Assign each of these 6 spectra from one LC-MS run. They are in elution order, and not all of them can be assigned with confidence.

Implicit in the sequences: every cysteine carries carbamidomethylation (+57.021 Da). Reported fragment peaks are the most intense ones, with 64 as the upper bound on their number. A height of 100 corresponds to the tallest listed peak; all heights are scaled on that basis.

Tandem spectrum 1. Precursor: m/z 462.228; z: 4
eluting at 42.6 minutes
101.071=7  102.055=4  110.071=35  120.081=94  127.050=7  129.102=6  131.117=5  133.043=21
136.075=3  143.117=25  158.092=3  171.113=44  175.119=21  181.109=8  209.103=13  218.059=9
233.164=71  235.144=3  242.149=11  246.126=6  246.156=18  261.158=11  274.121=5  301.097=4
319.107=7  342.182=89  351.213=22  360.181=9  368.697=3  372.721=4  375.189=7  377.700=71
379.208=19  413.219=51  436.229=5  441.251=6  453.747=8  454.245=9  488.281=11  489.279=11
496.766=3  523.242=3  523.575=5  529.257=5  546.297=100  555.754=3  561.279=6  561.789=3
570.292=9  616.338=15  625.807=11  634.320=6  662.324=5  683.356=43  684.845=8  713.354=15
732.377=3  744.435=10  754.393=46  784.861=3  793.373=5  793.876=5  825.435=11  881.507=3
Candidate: FICGTQEEHKQLEAR (prob. 0.99)
Matched peaks:
101.071=7(imm. Q)  102.055=4(imm. E)  110.071=35(imm. H)  120.081=94(imm. F)  127.050=7(unassigned)  129.102=6(unassigned)  131.117=5(unassigned)  133.043=21(imm. C(cam))
136.075=3(unassigned)  143.117=25(unassigned)  158.092=3(y1-NH3)  171.113=44(unassigned)  175.119=21(y1)  181.109=8(unassigned)  209.103=13(unassigned)  218.059=9(unassigned)
233.164=71(a2)  235.144=3(unassigned)  242.149=11(unassigned)  246.126=6(unassigned)  246.156=18(y2)  261.158=11(b2)  274.121=5(unassigned)  301.097=4(int(CGT-H2O))
319.107=7(int(CGT))  342.182=89(unassigned)  351.213=22(unassigned)  360.181=9(unassigned)  368.697=3(unassigned)  372.721=4(y6²⁺)  375.189=7(unassigned)  377.700=71(unassigned)
379.208=19(unassigned)  413.219=51(unassigned)  436.229=5(unassigned)  441.251=6(y7²⁺)  453.747=8(unassigned)  454.245=9(unassigned)  488.281=11(y4)  489.279=11(unassigned)
496.766=3(y8-H2O²⁺)  523.242=3(unassigned)  523.575=5(unassigned)  529.257=5(unassigned)  546.297=100(unassigned)  555.754=3(unassigned)  561.279=6(unassigned)  561.789=3(unassigned)
570.292=9(y9²⁺)  616.338=15(y5)  625.807=11(y10-NH3²⁺)  634.320=6(y10²⁺)  662.324=5(unassigned)  683.356=43(unassigned)  684.845=8(y11²⁺)  713.354=15(y12²⁺)
732.377=3(unassigned)  744.435=10(y6)  754.393=46(unassigned)  784.861=3(y13-NH3²⁺)  793.373=5(y13²⁺)  793.876=5(y13²⁺+i)  825.435=11(unassigned)  881.507=3(unassigned)

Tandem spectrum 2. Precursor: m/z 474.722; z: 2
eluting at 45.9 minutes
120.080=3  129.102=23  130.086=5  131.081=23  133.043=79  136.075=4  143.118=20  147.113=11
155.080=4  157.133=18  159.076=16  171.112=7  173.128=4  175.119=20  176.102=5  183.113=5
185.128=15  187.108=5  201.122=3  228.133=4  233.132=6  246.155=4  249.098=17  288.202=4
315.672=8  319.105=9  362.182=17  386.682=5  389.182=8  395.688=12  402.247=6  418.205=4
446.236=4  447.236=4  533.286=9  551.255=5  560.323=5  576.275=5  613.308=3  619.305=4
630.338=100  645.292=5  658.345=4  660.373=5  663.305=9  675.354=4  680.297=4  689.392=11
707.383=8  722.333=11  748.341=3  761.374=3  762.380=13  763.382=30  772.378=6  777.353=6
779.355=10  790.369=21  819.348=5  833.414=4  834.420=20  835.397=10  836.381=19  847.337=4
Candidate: SACPMNIR (prob. 0.95)
Matched peaks:
120.080=3(unassigned)  129.102=23(unassigned)  130.086=5(unassigned)  131.081=23(a2)  133.043=79(imm. C(cam))  136.075=4(unassigned)  143.118=20(unassigned)  147.113=11(unassigned)
155.080=4(unassigned)  157.133=18(unassigned)  159.076=16(b2)  171.112=7(unassigned)  173.128=4(unassigned)  175.119=20(y1)  176.102=5(unassigned)  183.113=5(unassigned)
185.128=15(unassigned)  187.108=5(unassigned)  201.122=3(unassigned)  228.133=4(unassigned)  233.132=6(unassigned)  246.155=4(unassigned)  249.098=17(unassigned)  288.202=4(y2)
315.672=8(y5²⁺)  319.105=9(b3)  362.182=17(unassigned)  386.682=5(unassigned)  389.182=8(unassigned)  395.688=12(y6²⁺)  402.247=6(y3)  418.205=4(unassigned)
446.236=4(unassigned)  447.236=4(unassigned)  533.286=9(y4)  551.255=5(unassigned)  560.323=5(unassigned)  576.275=5(unassigned)  613.308=3(y5-NH3)  619.305=4(unassigned)
630.338=100(y5)  645.292=5(unassigned)  658.345=4(unassigned)  660.373=5(unassigned)  663.305=9(unassigned)  675.354=4(unassigned)  680.297=4(unassigned)  689.392=11(unassigned)
707.383=8(unassigned)  722.333=11(unassigned)  748.341=3(unassigned)  761.374=3(unassigned)  762.380=13(unassigned)  763.382=30(unassigned)  772.378=6(unassigned)  777.353=6(unassigned)
779.355=10(unassigned)  790.369=21(y6)  819.348=5(unassigned)  833.414=4(unassigned)  834.420=20(unassigned)  835.397=10(unassigned)  836.381=19(unassigned)  847.337=4(unassigned)
Apparently also in the isolation window: GYKPTLVSGTGGER (3+), giving y4 418.205, b4 446.236, y6 576.275, b6 660.373, y7 663.305

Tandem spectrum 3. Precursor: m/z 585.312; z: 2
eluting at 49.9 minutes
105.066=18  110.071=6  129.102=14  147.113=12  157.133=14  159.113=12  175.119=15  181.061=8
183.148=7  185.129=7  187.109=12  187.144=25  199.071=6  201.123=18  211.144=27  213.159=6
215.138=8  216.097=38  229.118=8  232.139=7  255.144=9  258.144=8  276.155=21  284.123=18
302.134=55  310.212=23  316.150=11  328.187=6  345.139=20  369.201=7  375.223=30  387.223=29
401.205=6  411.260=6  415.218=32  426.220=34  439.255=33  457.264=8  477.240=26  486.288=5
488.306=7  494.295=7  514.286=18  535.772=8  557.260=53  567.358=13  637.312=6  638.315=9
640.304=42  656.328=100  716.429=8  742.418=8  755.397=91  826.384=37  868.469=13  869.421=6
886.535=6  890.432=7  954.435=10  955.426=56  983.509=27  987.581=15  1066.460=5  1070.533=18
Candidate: VSDIVVMGHGR (prob. 0.90)
Matched peaks:
105.066=18(unassigned)  110.071=6(imm. H)  129.102=14(unassigned)  147.113=12(unassigned)  157.133=14(unassigned)  159.113=12(a2)  175.119=15(y1)  181.061=8(unassigned)
183.148=7(unassigned)  185.129=7(unassigned)  187.109=12(b2)  187.144=25(unassigned)  199.071=6(unassigned)  201.123=18(int(DI-CO))  211.144=27(unassigned)  213.159=6(int(IV))
215.138=8(unassigned)  216.097=38(unassigned)  229.118=8(int(DI))  232.139=7(y2)  255.144=9(unassigned)  258.144=8(unassigned)  276.155=21(unassigned)  284.123=18(b3-H2O)
302.134=55(b3)  310.212=23(unassigned)  316.150=11(int(SDI))  328.187=6(int(DIV))  345.139=20(unassigned)  369.201=7(y3)  375.223=30(unassigned)  387.223=29(a4)
401.205=6(unassigned)  411.260=6(unassigned)  415.218=32(b4)  426.220=34(y4)  439.255=33(unassigned)  457.264=8(unassigned)  477.240=26(unassigned)  486.288=5(a5)
488.306=7(unassigned)  494.295=7(unassigned)  514.286=18(b5)  535.772=8(y10²⁺)  557.260=53(y5)  567.358=13(unassigned)  637.312=6(unassigned)  638.315=9(unassigned)
640.304=42(unassigned)  656.328=100(y6)  716.429=8(unassigned)  742.418=8(unassigned)  755.397=91(y7)  826.384=37(unassigned)  868.469=13(unassigned)  869.421=6(unassigned)
886.535=6(unassigned)  890.432=7(unassigned)  954.435=10(unassigned)  955.426=56(unassigned)  983.509=27(y9)  987.581=15(unassigned)  1066.460=5(unassigned)  1070.533=18(y10)
Apparently also in the isolation window: SQEWYGGTSR (2+), giving b2 216.097, b3 345.139, y5 477.240, y6 640.304, y7 826.384, y8 955.426

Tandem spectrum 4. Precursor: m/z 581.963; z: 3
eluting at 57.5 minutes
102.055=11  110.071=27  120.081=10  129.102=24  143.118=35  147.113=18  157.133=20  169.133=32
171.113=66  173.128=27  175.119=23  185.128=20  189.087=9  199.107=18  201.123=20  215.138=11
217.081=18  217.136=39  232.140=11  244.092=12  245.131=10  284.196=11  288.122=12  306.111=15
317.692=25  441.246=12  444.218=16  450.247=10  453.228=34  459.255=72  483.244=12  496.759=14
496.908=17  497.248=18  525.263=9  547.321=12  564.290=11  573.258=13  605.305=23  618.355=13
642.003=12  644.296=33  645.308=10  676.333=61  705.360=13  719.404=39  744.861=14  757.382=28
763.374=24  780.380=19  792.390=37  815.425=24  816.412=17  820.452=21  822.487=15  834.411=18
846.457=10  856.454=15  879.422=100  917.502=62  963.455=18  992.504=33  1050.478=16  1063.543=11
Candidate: LAAHGLTDESDGVFRR (prob. 0.90)
Matched peaks:
102.055=11(imm. E)  110.071=27(imm. H)  120.081=10(imm. F)  129.102=24(unassigned)  143.118=35(unassigned)  147.113=18(unassigned)  157.133=20(a2)  169.133=32(unassigned)
171.113=66(unassigned)  173.128=27(unassigned)  175.119=23(y1)  185.128=20(b2)  189.087=9(unassigned)  199.107=18(unassigned)  201.123=20(unassigned)  215.138=11(unassigned)
217.081=18(unassigned)  217.136=39(unassigned)  232.140=11(unassigned)  244.092=12(unassigned)  245.131=10(unassigned)  284.196=11(unassigned)  288.122=12(unassigned)  306.111=15(unassigned)
317.692=25(y5²⁺)  441.246=12(unassigned)  444.218=16(unassigned)  450.247=10(b5)  453.228=34(unassigned)  459.255=72(unassigned)  483.244=12(y8²⁺)  496.759=14(unassigned)
496.908=17(y13³⁺)  497.248=18(unassigned)  525.263=9(unassigned)  547.321=12(unassigned)  564.290=11(unassigned)  573.258=13(unassigned)  605.305=23(unassigned)  618.355=13(unassigned)
642.003=12(unassigned)  644.296=33(unassigned)  645.308=10(unassigned)  676.333=61(y12²⁺)  705.360=13(unassigned)  719.404=39(unassigned)  744.861=14(y13²⁺)  757.382=28(unassigned)
763.374=24(unassigned)  780.380=19(y14²⁺)  792.390=37(unassigned)  815.425=24(unassigned)  816.412=17(unassigned)  820.452=21(unassigned)  822.487=15(unassigned)  834.411=18(unassigned)
846.457=10(unassigned)  856.454=15(unassigned)  879.422=100(unassigned)  917.502=62(unassigned)  963.455=18(unassigned)  992.504=33(unassigned)  1050.478=16(unassigned)  1063.543=11(unassigned)
Apparently also in the isolation window: GTM[Oxidation]VLAEPDGR (2+), giving y2 232.140, b3 306.111, y4 444.218, y5 573.258, y6 644.296, y7 757.382, y8 856.454

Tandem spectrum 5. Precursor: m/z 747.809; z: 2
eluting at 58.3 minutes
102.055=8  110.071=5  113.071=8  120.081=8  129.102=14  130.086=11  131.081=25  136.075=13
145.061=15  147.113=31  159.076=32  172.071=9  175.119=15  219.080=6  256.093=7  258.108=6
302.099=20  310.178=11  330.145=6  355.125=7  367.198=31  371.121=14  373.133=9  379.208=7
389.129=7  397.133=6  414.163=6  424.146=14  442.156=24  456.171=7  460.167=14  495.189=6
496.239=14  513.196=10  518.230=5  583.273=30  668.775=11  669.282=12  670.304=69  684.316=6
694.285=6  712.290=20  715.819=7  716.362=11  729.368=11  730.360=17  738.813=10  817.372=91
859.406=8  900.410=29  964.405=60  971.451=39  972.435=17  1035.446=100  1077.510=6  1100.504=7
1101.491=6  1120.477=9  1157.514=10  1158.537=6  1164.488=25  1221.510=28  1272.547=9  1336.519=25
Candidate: ASNGEAM[Oxidation]FSSEGYK at M+1 (prob. 0.90)
Matched peaks:
102.055=8(imm. E)  110.071=5(unassigned)  113.071=8(unassigned)  120.081=8(imm. F)  129.102=14(y1-H2O)  130.086=11(y1-NH3)  131.081=25(a2)  136.075=13(imm. Y)
145.061=15(unassigned)  147.113=31(y1)  159.076=32(b2)  172.071=9(int(NG))  175.119=15(unassigned)  219.080=6(int(AM[Oxidation]))  256.093=7(b3-NH3)  258.108=6(int(GEA))
302.099=20(unassigned)  310.178=11(y2)  330.145=6(b4)  355.125=7(unassigned)  367.198=31(y3)  371.121=14(unassigned)  373.133=9(unassigned)  379.208=7(unassigned)
389.129=7(unassigned)  397.133=6(unassigned)  414.163=6(unassigned)  424.146=14(unassigned)  442.156=24(b5-NH3)  456.171=7(unassigned)  460.167=14(unassigned)  495.189=6(int(EAM[Oxidation]F))
496.239=14(y4)  513.196=10(b6-NH3)  518.230=5(y9²⁺)  583.273=30(y5)  668.775=11(unassigned)  669.282=12(unassigned)  670.304=69(y6)  684.316=6(unassigned)
694.285=6(unassigned)  712.290=20(unassigned)  715.819=7(unassigned)  716.362=11(unassigned)  729.368=11(unassigned)  730.360=17(unassigned)  738.813=10(unassigned)  817.372=91(y7)
859.406=8(unassigned)  900.410=29(y8-CH4SO)  964.405=60(y8)  971.451=39(y9-CH4SO)  972.435=17(unassigned)  1035.446=100(y9)  1077.510=6(unassigned)  1100.504=7(unassigned)
1101.491=6(unassigned)  1120.477=9(unassigned)  1157.514=10(y11-CH4SO)  1158.537=6(unassigned)  1164.488=25(y10)  1221.510=28(y11)  1272.547=9(unassigned)  1336.519=25(unassigned)

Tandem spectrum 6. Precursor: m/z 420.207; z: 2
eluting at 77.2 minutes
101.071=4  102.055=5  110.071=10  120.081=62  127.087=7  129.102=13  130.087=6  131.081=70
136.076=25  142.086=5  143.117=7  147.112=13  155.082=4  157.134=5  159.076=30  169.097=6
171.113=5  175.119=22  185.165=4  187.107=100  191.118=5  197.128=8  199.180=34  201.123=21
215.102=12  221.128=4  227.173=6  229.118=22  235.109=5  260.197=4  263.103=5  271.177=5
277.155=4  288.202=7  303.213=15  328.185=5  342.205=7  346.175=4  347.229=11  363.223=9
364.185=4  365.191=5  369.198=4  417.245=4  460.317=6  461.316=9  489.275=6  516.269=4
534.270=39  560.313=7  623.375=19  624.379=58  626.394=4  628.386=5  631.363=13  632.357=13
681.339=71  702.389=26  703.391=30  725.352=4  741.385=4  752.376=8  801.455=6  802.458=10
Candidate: SAFDMLR (prob. 0.75)
Matched peaks:
101.071=4(unassigned)  102.055=5(unassigned)  110.071=10(unassigned)  120.081=62(imm. F)  127.087=7(unassigned)  129.102=13(unassigned)  130.087=6(unassigned)  131.081=70(a2)
136.076=25(unassigned)  142.086=5(unassigned)  143.117=7(unassigned)  147.112=13(unassigned)  155.082=4(unassigned)  157.134=5(unassigned)  159.076=30(b2)  169.097=6(unassigned)
171.113=5(unassigned)  175.119=22(y1)  185.165=4(unassigned)  187.107=100(unassigned)  191.118=5(unassigned)  197.128=8(unassigned)  199.180=34(unassigned)  201.123=21(unassigned)
215.102=12(unassigned)  221.128=4(unassigned)  227.173=6(unassigned)  229.118=22(unassigned)  235.109=5(unassigned)  260.197=4(unassigned)  263.103=5(unassigned)  271.177=5(y2-NH3)
277.155=4(unassigned)  288.202=7(y2)  303.213=15(unassigned)  328.185=5(unassigned)  342.205=7(unassigned)  346.175=4(unassigned)  347.229=11(unassigned)  363.223=9(unassigned)
364.185=4(unassigned)  365.191=5(unassigned)  369.198=4(unassigned)  417.245=4(unassigned)  460.317=6(unassigned)  461.316=9(unassigned)  489.275=6(unassigned)  516.269=4(unassigned)
534.270=39(y4)  560.313=7(unassigned)  623.375=19(unassigned)  624.379=58(unassigned)  626.394=4(unassigned)  628.386=5(unassigned)  631.363=13(unassigned)  632.357=13(unassigned)
681.339=71(y5)  702.389=26(unassigned)  703.391=30(unassigned)  725.352=4(unassigned)  741.385=4(unassigned)  752.376=8(y6)  801.455=6(unassigned)  802.458=10(unassigned)
Apparently also in the isolation window: LLDLVAAAADKR (3+), giving b2 227.173, y2 303.213, b3 342.205, y4 489.275, y5 560.313, y7 702.389, y8 801.455

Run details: The proteins had been digested by trypsin. Tandem mass spectra were obtained on Orbitrap Exploris 480 by means of HCD fragmentation.